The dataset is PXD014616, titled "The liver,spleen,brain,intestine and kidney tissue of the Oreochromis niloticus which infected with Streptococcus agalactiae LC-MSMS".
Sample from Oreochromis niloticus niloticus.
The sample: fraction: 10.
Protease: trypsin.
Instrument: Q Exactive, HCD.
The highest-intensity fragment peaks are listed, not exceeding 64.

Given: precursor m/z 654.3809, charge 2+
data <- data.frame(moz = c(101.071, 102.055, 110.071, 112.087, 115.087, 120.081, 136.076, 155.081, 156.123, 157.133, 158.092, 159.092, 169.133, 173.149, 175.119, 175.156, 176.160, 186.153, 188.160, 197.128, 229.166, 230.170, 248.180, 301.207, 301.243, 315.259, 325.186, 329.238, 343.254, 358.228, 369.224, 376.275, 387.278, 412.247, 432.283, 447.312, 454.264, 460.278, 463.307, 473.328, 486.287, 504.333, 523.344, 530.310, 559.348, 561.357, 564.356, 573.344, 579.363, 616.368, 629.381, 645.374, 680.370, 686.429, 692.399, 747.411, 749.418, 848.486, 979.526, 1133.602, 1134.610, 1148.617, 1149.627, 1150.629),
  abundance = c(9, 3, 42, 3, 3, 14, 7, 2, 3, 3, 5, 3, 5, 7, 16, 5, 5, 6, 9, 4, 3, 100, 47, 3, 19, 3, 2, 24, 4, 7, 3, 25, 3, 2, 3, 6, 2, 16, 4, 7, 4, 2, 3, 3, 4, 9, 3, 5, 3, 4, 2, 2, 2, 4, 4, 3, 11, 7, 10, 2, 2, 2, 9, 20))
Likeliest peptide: [+229.1629]-VMVGMGQK[+229.1629]
How sure: confident, 99%
Competing matches: none
PTMs: a TMT 6/10/11-plex tag on the N-terminus and a TMT 6/10/11-plex tag on K8 | Molecular formula: C51[13C]8H104N12[15N]2O14S2 | Matched intensity: 45% | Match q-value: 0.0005 | Observed mass: 1306.747 Da
Identified fragments:
m/z 376.275: y1
m/z 504.333: y2
m/z 561.357: y3
m/z 692.399: y4
m/z 749.418: y5
m/z 848.486: y6
m/z 979.526: y7
m/z 329.238: b1
m/z 460.278: b2
m/z 559.348: b3
m/z 616.368: b4
m/z 747.411: b5
m/z 301.243: a1
m/z 432.283: a2
m/z 645.374: precursor-H2O 2+
m/z 101.071: immonium Q
m/z 230.170: cleaved tag